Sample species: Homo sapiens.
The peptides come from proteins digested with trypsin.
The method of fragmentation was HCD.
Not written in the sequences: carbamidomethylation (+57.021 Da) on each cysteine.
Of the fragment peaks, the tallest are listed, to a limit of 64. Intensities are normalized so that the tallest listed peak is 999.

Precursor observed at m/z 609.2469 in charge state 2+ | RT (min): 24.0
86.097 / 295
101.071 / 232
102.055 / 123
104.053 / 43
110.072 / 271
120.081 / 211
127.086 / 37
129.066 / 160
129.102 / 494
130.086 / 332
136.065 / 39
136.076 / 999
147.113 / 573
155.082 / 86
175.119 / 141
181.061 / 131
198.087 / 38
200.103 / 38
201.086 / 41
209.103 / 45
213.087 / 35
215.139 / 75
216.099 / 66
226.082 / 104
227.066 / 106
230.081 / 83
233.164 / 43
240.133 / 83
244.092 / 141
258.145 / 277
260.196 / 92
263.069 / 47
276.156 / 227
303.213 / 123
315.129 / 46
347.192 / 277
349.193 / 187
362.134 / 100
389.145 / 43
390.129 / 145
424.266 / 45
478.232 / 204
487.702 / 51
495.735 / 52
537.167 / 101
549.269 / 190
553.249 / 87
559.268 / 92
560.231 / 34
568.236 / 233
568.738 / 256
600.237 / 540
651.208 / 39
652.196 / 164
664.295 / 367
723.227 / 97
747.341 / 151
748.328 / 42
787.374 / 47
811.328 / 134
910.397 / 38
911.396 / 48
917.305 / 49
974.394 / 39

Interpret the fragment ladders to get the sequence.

The precursor appears at m/z 609.2469 with charge 2+; its neutral mass is 1216.479 Da.

The y ions, taken from the C-terminus, build up from water plus a proton (19.018):
y1 147.113: +128.095 = K
y2 276.156: +129.043 = E
y3 347.192: +71.036 = A
y4 478.232: +131.040 = M
y5 549.269: +71.037 = A
y6 664.295: +115.026 = D
y7 811.328: +147.033 = M(+15.99)
y8 974.394: +163.066 = Y
Remaining mass between the last y ion and MH+: 243.09 = a mass that would fit D + Q, or E + N, or G + W

So far the sequence reads <243.09>YM[Oxidation]DAMAEK, with masses in place of the unread parts.

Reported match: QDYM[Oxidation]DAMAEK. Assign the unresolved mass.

243.09 = QD (calculated 243.086)
The whole peptide comes to 1216.474 Da, against 1216.479 measured.

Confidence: 0.99
Fragment assignments: imm. Y at 136.076 | y1 at 147.113 | precursor-H2O++ at 600.237 | y1-H2O at 129.102 | y6 at 664.295 | y1-NH3 at 130.086 | y2-H2O at 258.145 | y3 at 347.192 | a1 at 101.071 | y2 at 276.156 | y4 at 478.232 | y5 at 549.269 | b5-NH3 at 652.196 | b3-NH3 at 390.129 | b2 at 244.092 | y7 at 811.328 | imm. E at 102.055 | b2-NH3 at 227.066 | b2-H2O at 226.082 | b4-NH3 at 537.167 | b6-NH3 at 723.227 | a2 at 216.099 | y8++ at 487.702 | internal-M[Oxidation]D at 263.069 | b3-H2O at 389.145 | imm. M at 104.053 | internal-AE at 201.086 | b5-H2O at 651.208 | y8 at 974.394 | y8-CH4SO at 910.397